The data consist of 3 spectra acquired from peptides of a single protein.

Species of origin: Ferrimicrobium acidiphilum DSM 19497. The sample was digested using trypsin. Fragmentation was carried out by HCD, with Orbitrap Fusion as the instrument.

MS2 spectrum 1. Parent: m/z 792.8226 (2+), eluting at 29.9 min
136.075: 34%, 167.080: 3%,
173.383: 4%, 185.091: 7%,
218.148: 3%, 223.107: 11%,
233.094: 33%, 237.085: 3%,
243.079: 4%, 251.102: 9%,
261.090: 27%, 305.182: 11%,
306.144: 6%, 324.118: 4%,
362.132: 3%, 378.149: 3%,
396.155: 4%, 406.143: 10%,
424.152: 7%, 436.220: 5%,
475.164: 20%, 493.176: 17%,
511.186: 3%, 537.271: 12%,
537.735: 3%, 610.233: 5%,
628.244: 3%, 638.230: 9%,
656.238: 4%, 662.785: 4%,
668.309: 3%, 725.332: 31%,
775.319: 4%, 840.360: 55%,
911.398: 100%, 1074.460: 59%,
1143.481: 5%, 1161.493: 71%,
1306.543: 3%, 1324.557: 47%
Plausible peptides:
1. EMYSYADGMTMSAK - 99%
Annotation: 136.075 imm. Y; 218.148 y2; 223.107 int YS-CO; 233.094 a2; 243.079 b2-H2O; 251.102 int YS; 261.090 b2; 305.182 y3; 396.155 a3; 406.143 b3-H2O; 424.152 b3; 436.220 y4; 493.176 b4-H2O; 511.186 b4; 537.271 y5; 537.735 y10 2+; 656.238 b5-H2O; 662.785 y12 2+; 668.309 y6; 725.332 y7; 840.360 y8; 911.398 y9; 1074.460 y10; 1143.481 y11-H2O; 1161.493 y11; 1306.543 y12-H2O; 1324.557 y12

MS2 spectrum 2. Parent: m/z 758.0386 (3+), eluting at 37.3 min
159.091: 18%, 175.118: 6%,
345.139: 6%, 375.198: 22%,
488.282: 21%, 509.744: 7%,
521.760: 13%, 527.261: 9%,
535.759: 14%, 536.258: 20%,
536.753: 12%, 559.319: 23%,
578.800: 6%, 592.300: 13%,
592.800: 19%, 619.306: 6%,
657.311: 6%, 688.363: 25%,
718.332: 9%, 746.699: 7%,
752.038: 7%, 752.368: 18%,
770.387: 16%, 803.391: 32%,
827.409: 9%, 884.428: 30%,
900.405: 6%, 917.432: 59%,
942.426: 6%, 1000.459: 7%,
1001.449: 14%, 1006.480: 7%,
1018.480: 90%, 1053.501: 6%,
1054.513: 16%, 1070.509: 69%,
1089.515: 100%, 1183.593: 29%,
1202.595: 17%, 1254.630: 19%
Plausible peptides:
1. KDPMANIGGWLATNDEALAER - 99%
Annotation: 159.091 imm. W; 175.118 y1; 375.198 y3; 488.282 y4; 509.744 y9 2+; 527.261 int PMANI; 535.759 b10 2+; 536.258 y10-H2O 2+; 536.753 y10-NH3 2+; 559.319 y5; 592.300 b11 2+; 592.800 y11-H2O 2+; 619.306 b12-NH3 2+; 688.363 y6; 752.038 prec-H2O 3+; 752.368 prec-NH3 3+; 770.387 b7; 803.391 y7; 827.409 b8; 884.428 b9; 900.405 y8-NH3; 917.432 y8; 1001.449 y9-NH3; 1006.480 y19-NH3 2+; 1018.480 y9; 1070.509 b10; 1089.515 y10; 1183.593 b11; 1202.595 y11; 1254.630 b12

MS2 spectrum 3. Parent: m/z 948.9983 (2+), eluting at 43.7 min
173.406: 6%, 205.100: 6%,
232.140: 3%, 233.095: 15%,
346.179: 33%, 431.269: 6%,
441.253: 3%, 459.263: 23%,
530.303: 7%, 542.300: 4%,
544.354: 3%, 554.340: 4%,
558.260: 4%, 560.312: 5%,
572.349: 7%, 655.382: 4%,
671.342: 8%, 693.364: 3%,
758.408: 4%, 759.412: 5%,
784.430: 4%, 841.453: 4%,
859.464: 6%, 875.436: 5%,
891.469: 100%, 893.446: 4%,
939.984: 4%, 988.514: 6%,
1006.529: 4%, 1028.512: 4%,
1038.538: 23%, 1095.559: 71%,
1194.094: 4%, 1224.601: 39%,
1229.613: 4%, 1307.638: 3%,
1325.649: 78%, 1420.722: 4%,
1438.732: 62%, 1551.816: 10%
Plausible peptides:
1. TMLILTEGFPTYGGLAGR - 99%
Annotation: 205.100 a2; 232.140 y2; 233.095 b2; 346.179 b3; 431.269 a4; 441.253 b4-H2O; 459.263 b4; 530.303 y6; 544.354 a5; 554.340 b5-H2O; 572.349 b5; 655.382 b6-H2O; 693.364 y7; 784.430 b7-H2O; 841.453 b8-H2O; 859.464 b8; 891.469 y9; 939.984 prec-H2O 2+; 988.514 b9-H2O; 1006.529 b9; 1038.538 y10; 1095.559 y11; 1224.601 y12; 1307.638 y13-H2O; 1325.649 y13; 1420.722 y14-H2O; 1438.732 y14; 1551.816 y15

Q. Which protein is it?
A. Tyrosine phenol-lyase (tpl, A0A0D8FQH8).

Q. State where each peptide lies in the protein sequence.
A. EMYSYADGMTMSAK (244-257), KDPMANIGGWLATNDEALAER (258-278), TMLILTEGFPTYGGLAGR (281-298).

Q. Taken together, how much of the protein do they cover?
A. The coverage comes to 53 of 459 residues, or 12%.